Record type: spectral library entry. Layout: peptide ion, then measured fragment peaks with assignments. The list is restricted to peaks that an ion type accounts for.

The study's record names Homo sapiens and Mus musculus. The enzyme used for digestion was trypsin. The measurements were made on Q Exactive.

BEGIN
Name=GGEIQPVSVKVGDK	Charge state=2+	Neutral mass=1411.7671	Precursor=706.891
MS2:
102.055 8 <imm(E)>;
115.050 16 <b2>;
129.102 23 <y1-H2O>;
130.087 4 <y1-NH3>;
147.113 7 <y1>;
216.098 4 <a3>;
242.148 9 <int IQ>;
244.092 58 <b3>;
319.162 5 <y3>;
329.181 21 <a4>;
357.176 23 <b4>;
418.229 4 <y4>;
457.242 4 <a5>;
468.210 4 <b5-NH3>;
485.235 10 <b5>;
511.324 8 <int PVSVK>;
519.797 8 <y10-H2O++>;
520.291 10 <y10-NH3++>;
610.388 5 <int PVSVKV>;
732.423 12 <y7>;
910.530 8 <y9-H2O>;
928.543 100 <y9>;
1039.571 15 <y10-NH3>
END
Assignment confidence: almost certain, 99%